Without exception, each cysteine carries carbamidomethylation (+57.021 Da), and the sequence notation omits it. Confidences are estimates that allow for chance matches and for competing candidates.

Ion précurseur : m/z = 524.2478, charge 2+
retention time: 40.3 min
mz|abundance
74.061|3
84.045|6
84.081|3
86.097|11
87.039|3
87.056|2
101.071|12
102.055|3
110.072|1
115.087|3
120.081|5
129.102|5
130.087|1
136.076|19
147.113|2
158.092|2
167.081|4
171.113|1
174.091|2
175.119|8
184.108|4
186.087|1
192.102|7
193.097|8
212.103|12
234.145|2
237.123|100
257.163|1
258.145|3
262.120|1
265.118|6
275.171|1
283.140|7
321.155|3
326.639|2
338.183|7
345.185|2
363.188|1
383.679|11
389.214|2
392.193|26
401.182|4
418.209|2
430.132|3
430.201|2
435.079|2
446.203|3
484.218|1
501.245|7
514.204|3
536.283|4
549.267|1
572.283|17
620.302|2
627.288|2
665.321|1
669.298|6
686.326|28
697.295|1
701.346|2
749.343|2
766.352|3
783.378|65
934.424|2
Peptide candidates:
- TYPNAYYR [very strong, 99%]
Mods: none
Chemical formula: C49H66N12O14
Precursor error: -1.0 ppm
Matched intensity: 73%
Protein: Pullulanase, type I (pulA, D8DXY8)
Protein positions: 256-263
Organism: Segatella baroniae
Annotated peaks:
237.123 → a2
783.378 → y6
686.326 → y5
392.193 → y6^2+
136.076 → immonium Y
572.283 → y4
212.103 → internal PN
383.679 → y6-NH3^2+
175.119 → y1
283.140 → internal PNA
501.245 → y3
338.183 → y2
265.118 → b2
669.298 → y5-NH3
184.108 → internal PN-CO
766.352 → y6-NH3
74.061 → a1
446.203 → internal YPNA
321.155 → y2-NH3
87.056 → immonium N
158.092 → y1-NH3
484.218 → y3-NH3
186.087 → internal NA

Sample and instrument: This one is from Segatella baroniae B14. Experimental condition: strain: B14; material: cells; medium: M2-B. Protein cleavage by trypsin. MS/MS on Q Exactive HF, fragmentation by HCD.